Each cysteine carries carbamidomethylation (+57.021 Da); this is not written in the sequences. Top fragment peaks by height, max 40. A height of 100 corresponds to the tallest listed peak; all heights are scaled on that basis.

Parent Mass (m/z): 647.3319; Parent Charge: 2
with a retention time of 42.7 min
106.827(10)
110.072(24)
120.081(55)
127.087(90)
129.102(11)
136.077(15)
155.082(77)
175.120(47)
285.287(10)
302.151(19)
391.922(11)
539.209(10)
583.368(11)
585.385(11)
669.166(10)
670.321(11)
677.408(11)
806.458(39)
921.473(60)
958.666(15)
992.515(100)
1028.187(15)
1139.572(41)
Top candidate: GPFADENFKLR
Est. probability: 99%
Close rivals: -
Modified residues: none | Chemical formula: C59H88N16O17 | Calculated mass: 1292.6513 Da | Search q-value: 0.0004 | Source protein: Peptidyl-prolyl cis-trans isomerase H (PPIH, O43447) | Residues: 93-103 | Taxon: Homo sapiens | Order taken from the database: G1-P2, N7-L10
Interpreted peaks:
106.827(10) "unknown"
110.072(24) "unknown"
120.081(55) "imm F"
127.087(90) "a_2"
129.102(11) "unknown"
136.077(15) "unknown"
155.082(77) "b_2"
175.120(47) "y_1"
285.287(10) "unknown"
302.151(19) "b_3"
391.922(11) "unknown"
539.209(10) "unknown"
583.368(11) "unknown"
585.385(11) "unknown"
669.166(10) "unknown"
670.321(11) "unknown"
677.408(11) "y_5"
806.458(39) "y_6"
921.473(60) "y_7"
958.666(15) "unknown"
992.515(100) "y_8"
1028.187(15) "unknown"
1139.572(41) "y_9"

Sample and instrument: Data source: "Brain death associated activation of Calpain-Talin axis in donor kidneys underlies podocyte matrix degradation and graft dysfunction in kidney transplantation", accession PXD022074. Taxon: Homo sapiens. Sample conditions: run type: fraction series; material: kidney cortex biopsy, pooled; fraction: gel slice 21. Peptides were generated by digestion with trypsin. Recorded on Q Exactive HF.